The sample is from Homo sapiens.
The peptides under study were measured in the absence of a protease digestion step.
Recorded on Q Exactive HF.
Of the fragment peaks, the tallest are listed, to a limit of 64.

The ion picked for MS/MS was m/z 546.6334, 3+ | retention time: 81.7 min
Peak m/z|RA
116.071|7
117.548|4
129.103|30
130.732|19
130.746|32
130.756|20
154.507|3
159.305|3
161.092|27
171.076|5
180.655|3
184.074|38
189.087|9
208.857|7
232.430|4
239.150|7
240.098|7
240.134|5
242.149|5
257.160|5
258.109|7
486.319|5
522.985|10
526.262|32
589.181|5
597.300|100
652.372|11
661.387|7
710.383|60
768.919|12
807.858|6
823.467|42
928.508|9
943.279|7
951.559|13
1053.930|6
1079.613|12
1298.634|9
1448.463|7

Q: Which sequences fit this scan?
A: TSEQIQKLLASTRY
How sure: 0.99

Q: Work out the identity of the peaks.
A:
- y4, 526.262
- y5, 597.300
- y6, 710.383
- y7, 823.467
- y8, 951.559
- y9, 1079.613
- y13^2, 768.919
- b2, 189.087
- b8, 928.508
- y11-NH3^2, 652.372
- b2-H2O, 171.076
- a2, 161.092
- EQ-H2O internal, 240.098
- QI internal, 242.149
- QK internal, 257.160
- EQ internal, 258.109

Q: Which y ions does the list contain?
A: y4, y5, y6, y7, y8, y9 and y13.